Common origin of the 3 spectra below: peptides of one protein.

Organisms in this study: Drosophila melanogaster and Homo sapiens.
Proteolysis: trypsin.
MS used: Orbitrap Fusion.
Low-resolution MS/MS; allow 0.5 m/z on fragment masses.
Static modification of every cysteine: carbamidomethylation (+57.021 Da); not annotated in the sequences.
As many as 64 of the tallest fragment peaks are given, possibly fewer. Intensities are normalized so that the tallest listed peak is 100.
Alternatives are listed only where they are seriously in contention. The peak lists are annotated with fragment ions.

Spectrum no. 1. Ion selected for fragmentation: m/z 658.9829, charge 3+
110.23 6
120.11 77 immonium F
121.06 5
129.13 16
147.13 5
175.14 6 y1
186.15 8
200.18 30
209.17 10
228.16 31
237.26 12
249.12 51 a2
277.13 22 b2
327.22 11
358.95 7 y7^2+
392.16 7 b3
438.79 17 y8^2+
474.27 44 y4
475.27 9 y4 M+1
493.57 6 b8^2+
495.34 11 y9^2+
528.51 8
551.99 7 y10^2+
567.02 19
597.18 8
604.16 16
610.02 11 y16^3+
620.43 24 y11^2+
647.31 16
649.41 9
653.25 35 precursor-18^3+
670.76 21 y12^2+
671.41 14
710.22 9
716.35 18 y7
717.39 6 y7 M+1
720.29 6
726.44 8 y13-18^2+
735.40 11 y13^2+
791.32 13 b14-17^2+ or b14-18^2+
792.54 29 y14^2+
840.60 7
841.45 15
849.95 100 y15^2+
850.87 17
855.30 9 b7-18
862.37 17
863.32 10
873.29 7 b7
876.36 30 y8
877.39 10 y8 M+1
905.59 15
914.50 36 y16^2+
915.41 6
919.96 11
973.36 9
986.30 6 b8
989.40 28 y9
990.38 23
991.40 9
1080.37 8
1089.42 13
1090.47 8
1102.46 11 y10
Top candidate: FEDNETHIICGGKPTTR (confident, 99%)

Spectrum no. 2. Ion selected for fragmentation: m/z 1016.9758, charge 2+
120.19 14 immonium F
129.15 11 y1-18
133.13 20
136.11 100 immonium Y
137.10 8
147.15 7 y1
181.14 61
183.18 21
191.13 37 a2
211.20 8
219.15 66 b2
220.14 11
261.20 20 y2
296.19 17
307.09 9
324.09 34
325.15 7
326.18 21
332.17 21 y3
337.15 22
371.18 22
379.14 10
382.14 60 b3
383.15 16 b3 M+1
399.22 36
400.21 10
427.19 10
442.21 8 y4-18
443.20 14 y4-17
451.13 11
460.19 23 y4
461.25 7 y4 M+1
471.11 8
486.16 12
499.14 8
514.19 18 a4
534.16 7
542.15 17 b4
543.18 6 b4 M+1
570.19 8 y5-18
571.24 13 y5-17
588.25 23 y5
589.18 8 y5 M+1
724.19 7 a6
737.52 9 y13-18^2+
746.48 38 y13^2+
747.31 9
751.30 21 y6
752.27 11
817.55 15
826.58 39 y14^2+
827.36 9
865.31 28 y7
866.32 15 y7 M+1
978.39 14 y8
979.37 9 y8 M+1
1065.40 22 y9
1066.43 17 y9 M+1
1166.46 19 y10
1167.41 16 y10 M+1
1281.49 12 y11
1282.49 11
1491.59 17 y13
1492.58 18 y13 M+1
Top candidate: AFYCPIDTSLNYQQANK (confident, 99%)

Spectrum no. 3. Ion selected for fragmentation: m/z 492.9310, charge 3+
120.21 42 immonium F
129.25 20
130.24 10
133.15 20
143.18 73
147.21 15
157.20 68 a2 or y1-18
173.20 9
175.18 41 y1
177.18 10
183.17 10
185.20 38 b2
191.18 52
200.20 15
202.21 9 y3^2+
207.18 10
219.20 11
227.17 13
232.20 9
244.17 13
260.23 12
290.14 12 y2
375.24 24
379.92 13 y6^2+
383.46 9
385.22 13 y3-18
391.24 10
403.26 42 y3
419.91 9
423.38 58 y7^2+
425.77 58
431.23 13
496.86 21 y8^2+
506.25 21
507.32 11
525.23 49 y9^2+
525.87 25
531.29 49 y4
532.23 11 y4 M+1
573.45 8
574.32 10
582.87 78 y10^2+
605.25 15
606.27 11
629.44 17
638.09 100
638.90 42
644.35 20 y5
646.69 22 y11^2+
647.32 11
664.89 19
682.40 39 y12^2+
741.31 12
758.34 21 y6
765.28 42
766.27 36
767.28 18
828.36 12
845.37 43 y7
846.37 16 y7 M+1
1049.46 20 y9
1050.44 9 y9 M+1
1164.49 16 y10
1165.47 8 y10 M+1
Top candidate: LAQDGFSNIKLDR (confident, 99%)

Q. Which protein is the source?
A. Integrator complex subunit 9 (IntS9, Q95TS5, Drosophila melanogaster).

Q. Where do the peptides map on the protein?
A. AFYCPIDTSLNYQQANK (443-459), LAQDGFSNIKLDR (594-606), FEDNETHIICGGKPTTR (624-640).

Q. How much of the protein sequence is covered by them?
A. 47 of 654 residues covered (7%).